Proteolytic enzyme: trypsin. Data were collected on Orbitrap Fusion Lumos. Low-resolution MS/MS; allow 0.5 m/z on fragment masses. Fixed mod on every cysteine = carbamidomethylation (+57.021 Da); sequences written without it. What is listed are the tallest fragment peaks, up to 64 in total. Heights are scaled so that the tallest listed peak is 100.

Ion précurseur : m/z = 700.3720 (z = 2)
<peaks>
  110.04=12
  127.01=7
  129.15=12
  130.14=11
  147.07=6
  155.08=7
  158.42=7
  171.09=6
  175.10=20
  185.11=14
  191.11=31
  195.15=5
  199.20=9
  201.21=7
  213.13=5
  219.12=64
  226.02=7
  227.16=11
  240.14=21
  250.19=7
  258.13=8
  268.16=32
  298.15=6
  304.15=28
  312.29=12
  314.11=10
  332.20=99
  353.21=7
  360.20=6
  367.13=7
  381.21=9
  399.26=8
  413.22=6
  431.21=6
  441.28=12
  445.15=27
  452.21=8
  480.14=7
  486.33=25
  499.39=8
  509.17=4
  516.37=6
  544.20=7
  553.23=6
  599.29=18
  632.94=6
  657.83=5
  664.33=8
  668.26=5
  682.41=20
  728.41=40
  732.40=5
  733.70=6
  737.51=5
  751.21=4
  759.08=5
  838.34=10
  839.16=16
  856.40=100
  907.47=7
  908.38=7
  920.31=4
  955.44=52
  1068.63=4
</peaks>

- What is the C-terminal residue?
  It is arginine (R).

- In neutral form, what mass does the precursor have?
  The value is 1398.729 Da, the product of (m/z − 1.00728) and 2.

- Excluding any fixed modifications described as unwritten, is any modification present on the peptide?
  Yes. On the peptide: oxidation on M1.

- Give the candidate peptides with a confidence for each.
  - M(+15.99)ALLVQELSSHR (confidence 99%)

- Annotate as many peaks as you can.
  856.40 (y7) | 332.20 (b3) | 219.12 (b2) | 955.44 (y8) | 728.41 (y6) | 191.11 (a2) | 304.15 (a3) | 445.15 (b4) | 486.33 (y4) | 175.10 (y1) | 599.29 (y5) | 312.29 (y2) | 110.04 (immonium H) | 838.34 (y7-18) | 314.11 (b3-18) | 381.21 (y3-18) | 399.26 (y3) | 544.20 (b5) | 201.21 (b2-18) | 516.37 (a5) | 1068.63 (y9)

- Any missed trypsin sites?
  No missed cleavages.

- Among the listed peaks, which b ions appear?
  b2, b3, b4 and b5.